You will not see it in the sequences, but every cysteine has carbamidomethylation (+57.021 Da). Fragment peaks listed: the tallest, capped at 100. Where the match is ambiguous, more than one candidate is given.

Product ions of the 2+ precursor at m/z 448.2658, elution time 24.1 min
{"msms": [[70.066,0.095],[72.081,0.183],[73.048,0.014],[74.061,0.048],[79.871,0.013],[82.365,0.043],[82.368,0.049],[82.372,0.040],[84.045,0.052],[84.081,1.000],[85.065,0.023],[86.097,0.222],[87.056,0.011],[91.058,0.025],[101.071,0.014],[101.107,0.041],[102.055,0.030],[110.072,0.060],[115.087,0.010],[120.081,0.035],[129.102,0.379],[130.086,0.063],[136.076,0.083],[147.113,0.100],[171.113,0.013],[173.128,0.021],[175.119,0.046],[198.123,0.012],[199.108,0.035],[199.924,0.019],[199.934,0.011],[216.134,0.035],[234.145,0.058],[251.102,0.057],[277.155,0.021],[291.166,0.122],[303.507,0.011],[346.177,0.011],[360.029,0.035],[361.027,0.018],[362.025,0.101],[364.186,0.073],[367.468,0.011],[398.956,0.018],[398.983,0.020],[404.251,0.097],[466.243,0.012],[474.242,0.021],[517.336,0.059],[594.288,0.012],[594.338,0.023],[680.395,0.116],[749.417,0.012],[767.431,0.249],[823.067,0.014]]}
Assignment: KSYLIGSK
Conf.: confident, 99%
Chemical formula: C41H70N10O12
Precursor mass error: -0.5 ppm
Bond coverage: 7 of 7
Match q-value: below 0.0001
Neutral mass: 894.517 Da
Order taken from the database: none
Ion assignments:
| m/z | ion |
|---|---|
| 84.081 | imm(K-NH3) |
| 129.102 | y1-H2O |
| 767.431 | y7 |
| 86.097 | imm(L/I) |
| 291.166 | y3 |
| 680.395 | y6 |
| 147.113 | y1 |
| 404.251 | y4 |
| 136.076 | imm(Y) |
| 364.186 | internal SYL |
| 130.086 | y1-NH3 |
| 517.336 | y5 |
| 234.145 | y2 |
| 101.107 | a1 |
| 199.108 | b2-NH3 |
| 216.134 | b2 |
| 749.417 | b7 |
| 198.123 | b2-H2O |
| 346.177 | internal SYL-H2O |

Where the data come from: Species of origin: Schistosoma mansoni. Sample conditions: material: esophageal fragment; time: adult, 45 days after mouse infection. Cleavage enzyme: trypsin.